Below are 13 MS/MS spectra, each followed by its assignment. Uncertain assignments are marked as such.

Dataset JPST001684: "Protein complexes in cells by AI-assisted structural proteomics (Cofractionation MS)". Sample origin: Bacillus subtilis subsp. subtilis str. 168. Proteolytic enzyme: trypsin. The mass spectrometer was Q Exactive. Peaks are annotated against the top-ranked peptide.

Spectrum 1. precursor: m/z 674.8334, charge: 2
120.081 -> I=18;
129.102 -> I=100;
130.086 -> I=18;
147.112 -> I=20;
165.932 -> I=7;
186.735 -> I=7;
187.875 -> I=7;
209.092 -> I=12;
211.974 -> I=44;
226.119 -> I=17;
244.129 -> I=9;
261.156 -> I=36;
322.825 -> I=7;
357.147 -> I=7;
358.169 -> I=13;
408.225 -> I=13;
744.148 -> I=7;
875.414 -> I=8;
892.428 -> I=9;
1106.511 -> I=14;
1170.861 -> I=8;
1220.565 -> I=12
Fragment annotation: F immonium = 120.081, y1-H2O = 129.102, y1-NH3 = 130.086, y1 = 147.112, b2-NH3 = 226.119, y2-NH3 = 244.129, y2 = 261.156, b3 = 358.169, y3 = 408.225, y7 = 892.428, y9 = 1106.511, y10 = 1220.565
Peptide call: KNDVQNNQFNK
How sure: almost certain, 99%

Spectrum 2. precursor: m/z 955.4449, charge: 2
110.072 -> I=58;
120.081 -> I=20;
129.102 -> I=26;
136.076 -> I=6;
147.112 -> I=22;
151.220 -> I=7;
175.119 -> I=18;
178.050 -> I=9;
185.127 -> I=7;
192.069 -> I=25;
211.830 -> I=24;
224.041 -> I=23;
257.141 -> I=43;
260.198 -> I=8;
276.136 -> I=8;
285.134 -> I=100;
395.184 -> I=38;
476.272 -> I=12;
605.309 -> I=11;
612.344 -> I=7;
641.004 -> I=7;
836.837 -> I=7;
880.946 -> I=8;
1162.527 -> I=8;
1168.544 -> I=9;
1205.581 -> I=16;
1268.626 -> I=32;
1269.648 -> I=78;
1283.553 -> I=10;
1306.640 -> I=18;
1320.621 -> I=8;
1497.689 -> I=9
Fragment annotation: H immonium = 110.072, F immonium = 120.081, y1-H2O = 129.102, y1 = 147.112, a2 = 257.141, y2 = 260.198, int. FQ = 276.136, b2 = 285.134, b3-H2O = 395.184, y4 = 476.272, y5 = 605.309, y10 = 1168.544, y11 = 1283.553, y13 = 1497.689
Peptide call: HFQTLDTGEFEESELK
How sure: almost certain, 99%

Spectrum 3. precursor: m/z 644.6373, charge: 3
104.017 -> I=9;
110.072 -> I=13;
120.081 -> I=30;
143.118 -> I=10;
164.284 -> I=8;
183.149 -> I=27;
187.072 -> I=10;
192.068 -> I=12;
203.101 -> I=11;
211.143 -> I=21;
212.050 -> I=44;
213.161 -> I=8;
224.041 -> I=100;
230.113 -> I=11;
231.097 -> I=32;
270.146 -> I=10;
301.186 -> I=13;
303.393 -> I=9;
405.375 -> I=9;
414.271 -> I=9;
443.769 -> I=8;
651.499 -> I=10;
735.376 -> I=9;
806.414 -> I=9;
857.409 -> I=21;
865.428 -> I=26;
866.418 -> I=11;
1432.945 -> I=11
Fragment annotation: H immonium = 110.072, F immonium = 120.081, b2 = 187.072, y3 = 301.186, y4 = 414.271, y6 = 735.376, y7 = 806.414
Peptide call: DALHVQM[+15.9949]ADEAFC[+71.0371]IGPK
How sure: highly likely, 90%

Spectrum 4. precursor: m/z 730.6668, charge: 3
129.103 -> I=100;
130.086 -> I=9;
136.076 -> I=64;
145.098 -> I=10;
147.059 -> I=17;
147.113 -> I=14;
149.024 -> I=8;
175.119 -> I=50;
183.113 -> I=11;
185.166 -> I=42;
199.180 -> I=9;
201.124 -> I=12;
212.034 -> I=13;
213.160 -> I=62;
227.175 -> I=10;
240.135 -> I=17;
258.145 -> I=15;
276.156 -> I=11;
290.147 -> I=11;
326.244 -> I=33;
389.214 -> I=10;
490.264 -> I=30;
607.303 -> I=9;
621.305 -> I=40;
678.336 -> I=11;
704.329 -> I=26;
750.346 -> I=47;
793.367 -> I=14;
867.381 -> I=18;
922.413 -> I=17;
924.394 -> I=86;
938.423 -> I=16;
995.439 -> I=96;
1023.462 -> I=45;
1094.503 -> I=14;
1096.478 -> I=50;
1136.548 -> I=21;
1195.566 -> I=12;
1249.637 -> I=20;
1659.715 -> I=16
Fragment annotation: Y immonium = 136.076, y1 = 175.119, int. VT-H2O = 183.113, int. VT = 201.124, b2-H2O = 240.135, b2 = 258.145, y2 = 290.147, y3 = 389.214, y4 = 490.264, y5 = 621.305, b6 = 704.329, y6 = 750.346, b7 = 867.381, y7 = 924.394, b8 = 938.423, b9 = 995.439, b10 = 1094.503, y9 = 1096.478, b11 = 1195.566
Peptide call: KEEGPYYAGVTAC[+71.0371]EMTVDR
How sure: highly likely, 90%

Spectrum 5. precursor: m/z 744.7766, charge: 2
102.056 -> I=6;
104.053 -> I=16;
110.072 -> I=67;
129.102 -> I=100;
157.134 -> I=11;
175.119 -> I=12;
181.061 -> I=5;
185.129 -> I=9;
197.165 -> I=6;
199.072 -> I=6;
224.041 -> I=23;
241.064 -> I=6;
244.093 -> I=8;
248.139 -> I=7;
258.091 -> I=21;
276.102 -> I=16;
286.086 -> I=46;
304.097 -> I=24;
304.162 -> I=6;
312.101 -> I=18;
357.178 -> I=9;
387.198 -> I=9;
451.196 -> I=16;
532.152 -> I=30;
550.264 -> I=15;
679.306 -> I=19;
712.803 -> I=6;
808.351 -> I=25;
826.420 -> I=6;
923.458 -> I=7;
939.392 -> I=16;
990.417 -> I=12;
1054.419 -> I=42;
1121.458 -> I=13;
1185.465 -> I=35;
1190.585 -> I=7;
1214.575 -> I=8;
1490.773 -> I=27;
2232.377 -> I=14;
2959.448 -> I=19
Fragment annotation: a1 = 102.056, M immonium = 104.053, y1 = 175.119, a2 = 276.102, b2-H2O = 286.086, b2 = 304.097, y2 = 304.162, y3-CH4SO = 387.198, y3 = 451.196, b4-H2O = 532.152, y4 = 550.264, y5 = 679.306, y6 = 808.351, y7 = 939.392, y8-CH4SO = 990.417, y8 = 1054.419, y9-CH4SO = 1121.458, y9 = 1185.465
Peptide call: EC[+71.0371]MDMEEVM[+15.9949]ER
How sure: highly likely, 90%

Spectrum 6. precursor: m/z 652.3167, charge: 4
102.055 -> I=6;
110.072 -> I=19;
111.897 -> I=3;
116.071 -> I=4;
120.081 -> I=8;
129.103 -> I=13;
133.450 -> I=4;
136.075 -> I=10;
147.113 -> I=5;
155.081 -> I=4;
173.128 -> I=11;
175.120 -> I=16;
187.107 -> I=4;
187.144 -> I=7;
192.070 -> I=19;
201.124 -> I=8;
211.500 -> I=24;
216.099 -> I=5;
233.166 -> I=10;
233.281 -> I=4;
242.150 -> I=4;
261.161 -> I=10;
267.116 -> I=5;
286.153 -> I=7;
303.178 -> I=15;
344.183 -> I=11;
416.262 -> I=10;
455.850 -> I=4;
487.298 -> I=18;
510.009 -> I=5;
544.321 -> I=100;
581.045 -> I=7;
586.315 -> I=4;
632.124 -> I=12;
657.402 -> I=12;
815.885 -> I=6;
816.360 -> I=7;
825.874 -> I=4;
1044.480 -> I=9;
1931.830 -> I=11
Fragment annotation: E immonium = 102.055, H immonium = 110.072, F immonium = 120.081, Y immonium = 136.075, int. GP = 155.081, y1 = 175.120, int. FI-CO = 233.166, int. IGA = 242.150, int. FI = 261.161, a2 = 267.116, y3-NH3 = 286.153, y3 = 303.178, y4 = 416.262, y5 = 487.298, y6 = 544.321, y7 = 657.402, b14-NH3(2+) = 816.360, b17-H2O = 1931.830
Peptide call: MYGHTEFINHYGPTEATIGAIAGR
How sure: highly likely, 90%

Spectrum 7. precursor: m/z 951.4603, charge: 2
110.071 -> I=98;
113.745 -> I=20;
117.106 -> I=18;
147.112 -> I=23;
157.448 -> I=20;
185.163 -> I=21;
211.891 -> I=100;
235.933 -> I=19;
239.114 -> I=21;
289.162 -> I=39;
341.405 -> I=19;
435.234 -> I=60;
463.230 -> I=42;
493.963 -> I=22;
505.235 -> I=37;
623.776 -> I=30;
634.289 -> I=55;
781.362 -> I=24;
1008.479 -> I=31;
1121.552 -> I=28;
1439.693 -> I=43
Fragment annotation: H immonium = 110.071, int. TH = 239.114, y2 = 289.162, a4 = 435.234, b4 = 463.230, y4 = 505.235, b6 = 634.289, b7 = 781.362, b9 = 1008.479, y9 = 1121.552, y12 = 1439.693
Peptide call: (pyro)-QITHGNFINFLESENR
How sure: highly likely, 90%

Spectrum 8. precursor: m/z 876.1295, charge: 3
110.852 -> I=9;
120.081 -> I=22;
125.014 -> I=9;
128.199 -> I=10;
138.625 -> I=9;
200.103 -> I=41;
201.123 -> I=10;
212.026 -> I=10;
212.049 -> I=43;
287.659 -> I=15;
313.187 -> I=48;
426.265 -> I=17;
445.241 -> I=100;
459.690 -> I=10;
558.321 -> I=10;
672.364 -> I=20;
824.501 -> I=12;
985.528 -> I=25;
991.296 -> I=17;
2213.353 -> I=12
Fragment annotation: b2 = 200.103, b3 = 313.187, b4 = 426.265, y5 = 445.241, y6 = 558.321, y7 = 672.364, b7 = 824.501, y10 = 985.528
Peptide call: AQLLVWLTETNTGDVAELNLPSGGK
How sure: highly likely, 90%

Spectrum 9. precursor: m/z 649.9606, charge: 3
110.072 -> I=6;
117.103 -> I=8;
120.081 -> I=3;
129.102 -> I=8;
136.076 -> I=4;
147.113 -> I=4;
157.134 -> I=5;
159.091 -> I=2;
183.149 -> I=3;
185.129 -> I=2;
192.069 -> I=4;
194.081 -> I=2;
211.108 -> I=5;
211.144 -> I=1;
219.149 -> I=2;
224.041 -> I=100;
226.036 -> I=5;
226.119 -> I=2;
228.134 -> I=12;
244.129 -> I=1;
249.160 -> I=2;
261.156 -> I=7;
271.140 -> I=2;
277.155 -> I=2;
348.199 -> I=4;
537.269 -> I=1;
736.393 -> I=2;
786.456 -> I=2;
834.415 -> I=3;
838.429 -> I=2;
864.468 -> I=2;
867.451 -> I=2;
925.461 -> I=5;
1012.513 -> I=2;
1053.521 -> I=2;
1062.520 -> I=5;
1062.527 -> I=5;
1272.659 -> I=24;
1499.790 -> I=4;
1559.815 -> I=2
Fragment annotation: y1-H2O = 129.102, Y immonium = 136.076, y1 = 147.113, y2-NH3 = 244.129, y2 = 261.156
Peptide call: AVYSM(ox)QDYINEEEVNK
How sure: about even, 60%
Close rivals: none of these (about even, 40%)

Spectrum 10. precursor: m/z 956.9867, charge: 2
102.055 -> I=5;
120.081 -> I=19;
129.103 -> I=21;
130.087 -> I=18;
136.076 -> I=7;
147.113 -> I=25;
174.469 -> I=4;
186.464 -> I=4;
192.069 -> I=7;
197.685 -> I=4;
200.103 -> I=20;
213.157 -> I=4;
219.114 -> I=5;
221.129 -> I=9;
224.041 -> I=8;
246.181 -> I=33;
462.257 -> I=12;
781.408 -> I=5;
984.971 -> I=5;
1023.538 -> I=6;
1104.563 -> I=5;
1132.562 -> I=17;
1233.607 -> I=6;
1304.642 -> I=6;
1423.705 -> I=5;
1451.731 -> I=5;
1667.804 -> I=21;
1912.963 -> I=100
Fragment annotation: E immonium = 102.055, F immonium = 120.081, y1-H2O = 129.103, y1-NH3 = 130.087, y1 = 147.113, int. AF = 219.114, a2 = 221.129, y2 = 246.181, y4 = 462.257, y7 = 781.408, y9 = 1023.538, a9 = 1104.563, b9 = 1132.562, b10 = 1233.607, b11 = 1304.642, b12 = 1451.731, b14 = 1667.804, p = 1912.963
Peptide call: TFLREENLETAFSEVK
How sure: highly likely, 90%

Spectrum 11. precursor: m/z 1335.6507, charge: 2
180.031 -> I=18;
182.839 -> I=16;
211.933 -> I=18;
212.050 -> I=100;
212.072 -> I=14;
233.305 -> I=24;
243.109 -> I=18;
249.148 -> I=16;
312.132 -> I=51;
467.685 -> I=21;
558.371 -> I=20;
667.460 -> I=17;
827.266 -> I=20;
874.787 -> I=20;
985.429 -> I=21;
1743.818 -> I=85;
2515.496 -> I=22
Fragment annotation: b2 = 243.109, y9 = 985.429, y16 = 1743.818
Peptide call: NQC[+71.0371]VQLGIPVVYTAQPGSQNPDDR
How sure: about even, 60%
Close rivals: none of these (about even, 40%)

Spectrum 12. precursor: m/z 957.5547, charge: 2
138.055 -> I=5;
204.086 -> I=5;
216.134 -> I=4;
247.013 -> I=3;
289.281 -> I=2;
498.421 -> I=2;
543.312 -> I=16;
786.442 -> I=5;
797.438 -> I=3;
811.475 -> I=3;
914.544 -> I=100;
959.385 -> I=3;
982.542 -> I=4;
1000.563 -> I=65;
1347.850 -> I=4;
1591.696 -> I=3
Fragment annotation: y7 = 914.544, b9-H2O = 982.542, b9 = 1000.563
Peptide call: ISLFLFAAHLHEFLKK
How sure: about even, 55%
Close rivals: none of these (about even, 45%)

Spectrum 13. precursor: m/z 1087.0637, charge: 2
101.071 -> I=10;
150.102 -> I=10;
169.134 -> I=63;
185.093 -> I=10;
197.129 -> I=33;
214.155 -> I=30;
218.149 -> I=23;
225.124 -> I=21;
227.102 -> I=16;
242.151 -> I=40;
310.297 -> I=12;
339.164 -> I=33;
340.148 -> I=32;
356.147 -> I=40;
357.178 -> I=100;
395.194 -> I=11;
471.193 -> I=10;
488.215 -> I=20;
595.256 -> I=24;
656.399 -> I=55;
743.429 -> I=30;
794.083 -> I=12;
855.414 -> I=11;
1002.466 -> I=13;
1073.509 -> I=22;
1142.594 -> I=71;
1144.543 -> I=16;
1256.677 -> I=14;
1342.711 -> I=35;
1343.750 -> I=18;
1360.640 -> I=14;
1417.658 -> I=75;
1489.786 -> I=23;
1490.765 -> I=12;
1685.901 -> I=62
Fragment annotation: a1 = 101.071, int. PV-CO = 169.134, int. SP = 185.093, int. PV = 197.129, a2 = 214.155, y2 = 218.149, b2-NH3 = 225.124, b2 = 242.151, b3-H2O = 339.164, b3-NH3 = 340.148, b3 = 357.178, b4-NH3 = 471.193, b4 = 488.215, y6 = 656.399, y7 = 743.429, y11 = 1142.594, y13 = 1342.711, y14 = 1489.786, y16 = 1685.901
Peptide call: QLDMPVFSLGDQVSPVEIAK
How sure: highly likely, 90%